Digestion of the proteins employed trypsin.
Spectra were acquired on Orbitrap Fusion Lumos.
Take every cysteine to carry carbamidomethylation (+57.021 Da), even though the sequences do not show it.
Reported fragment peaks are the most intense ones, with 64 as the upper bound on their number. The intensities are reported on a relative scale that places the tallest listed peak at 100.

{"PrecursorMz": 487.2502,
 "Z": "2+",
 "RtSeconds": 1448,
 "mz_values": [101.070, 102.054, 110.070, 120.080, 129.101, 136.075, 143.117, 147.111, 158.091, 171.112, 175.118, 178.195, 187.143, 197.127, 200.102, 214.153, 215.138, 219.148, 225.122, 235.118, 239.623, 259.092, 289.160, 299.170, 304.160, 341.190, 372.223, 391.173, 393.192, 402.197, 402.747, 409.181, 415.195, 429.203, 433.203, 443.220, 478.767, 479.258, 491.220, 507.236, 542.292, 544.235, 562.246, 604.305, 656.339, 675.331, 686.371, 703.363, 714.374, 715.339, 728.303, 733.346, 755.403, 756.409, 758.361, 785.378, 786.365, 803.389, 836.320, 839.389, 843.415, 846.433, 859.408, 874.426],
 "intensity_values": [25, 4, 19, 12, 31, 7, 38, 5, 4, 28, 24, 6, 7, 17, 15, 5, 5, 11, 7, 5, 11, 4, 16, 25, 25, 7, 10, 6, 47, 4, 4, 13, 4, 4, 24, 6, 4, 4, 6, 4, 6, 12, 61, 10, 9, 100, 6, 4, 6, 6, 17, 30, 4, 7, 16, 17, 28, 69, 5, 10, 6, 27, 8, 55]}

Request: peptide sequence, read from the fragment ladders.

The 2+ precursor at m/z 487.2502 corresponds to a neutral mass of 972.486 Da.

y series, C-terminal residue first, counted from water plus a proton (19.018):
y1 175.118: +156.100 = R
y2 304.160: +129.042 = E
y3 433.203: +129.043 = E
y4 562.246: +129.043 = E
y5 675.331: +113.085 = L/I
y6 803.389: +128.058 = Q
y7 874.426: +71.037 = A
Spacing between the final y ion and MH+: 99.07 = V

b series, read from the N-terminus, beginning at a proton (1.007):
b2 171.112: +170.105 = a gap that may be A + V, or G + L/I (this step gives no order)
b3 299.170: +128.058 = Q

So the match is VAQLEEER, and its mass works out to 972.488 Da. Caveat: nothing in these steps tells L from I.

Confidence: 99%
Identified fragments: 101.070: Imm-Q; 102.054: Imm-E; 143.117: a2; 158.091: y1-NH3; 171.112: b2; 175.118: y1; 200.102: AQ internal; 259.092: EE internal; 299.170: b3; 304.160: y2; 393.192: y6-H2O^2; 402.197: y6^2; 415.195: y3-H2O; 429.203: y7-NH3^2; 433.203: y3; 544.235: y4-H2O; 562.246: y4; 675.331: y5; 785.378: y6-H2O; 786.365: y6-NH3; 803.389: y6; 874.426: y7